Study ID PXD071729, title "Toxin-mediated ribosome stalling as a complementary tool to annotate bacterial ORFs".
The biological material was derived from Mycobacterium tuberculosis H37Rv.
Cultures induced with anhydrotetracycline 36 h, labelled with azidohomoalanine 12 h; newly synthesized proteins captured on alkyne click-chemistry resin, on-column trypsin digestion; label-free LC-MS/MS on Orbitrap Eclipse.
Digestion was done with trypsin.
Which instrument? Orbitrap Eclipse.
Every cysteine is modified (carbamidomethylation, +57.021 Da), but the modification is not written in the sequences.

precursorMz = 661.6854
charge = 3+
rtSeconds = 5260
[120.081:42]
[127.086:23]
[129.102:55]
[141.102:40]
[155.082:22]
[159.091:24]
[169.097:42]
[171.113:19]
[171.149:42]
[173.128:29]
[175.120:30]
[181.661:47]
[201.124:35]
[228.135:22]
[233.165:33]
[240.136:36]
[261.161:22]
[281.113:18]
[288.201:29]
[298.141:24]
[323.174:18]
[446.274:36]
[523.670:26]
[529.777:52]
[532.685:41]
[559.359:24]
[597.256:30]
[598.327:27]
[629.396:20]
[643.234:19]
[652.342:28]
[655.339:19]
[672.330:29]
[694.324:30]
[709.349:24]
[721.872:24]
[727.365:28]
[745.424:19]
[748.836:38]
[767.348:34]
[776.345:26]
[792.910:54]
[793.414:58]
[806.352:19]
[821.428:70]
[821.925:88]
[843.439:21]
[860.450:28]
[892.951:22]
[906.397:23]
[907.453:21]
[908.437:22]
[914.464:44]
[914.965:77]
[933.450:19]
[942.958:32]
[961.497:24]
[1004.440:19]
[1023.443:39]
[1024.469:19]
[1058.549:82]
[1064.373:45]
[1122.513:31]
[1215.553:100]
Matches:
#1 VVPGSVTGVEPTDDALSLAR - highly likely
PTMs: none | Calculated monoisotopic mass: 1982.0320 Da | Error: +1.2 ppm | Share of listed intensity explained: 16% | Bonds covered: 8 of 19 | Protein match: Methyltransferase domain-containing protein (Rv0839, I6X9X6) | Species: Mycobacterium tuberculosis | Order not shown by the fragments: P3-E10, D14-A15, S17-A19
Explained peaks: y(10) = 1058.549, y(10)²⁺ = 529.777, a(2) = 171.149, y(4) = 446.274, y(1) = 175.120, y(8) = 860.450, y(5) = 559.359, y(9) = 961.497, y(18)²⁺ = 892.951, y(7) = 745.424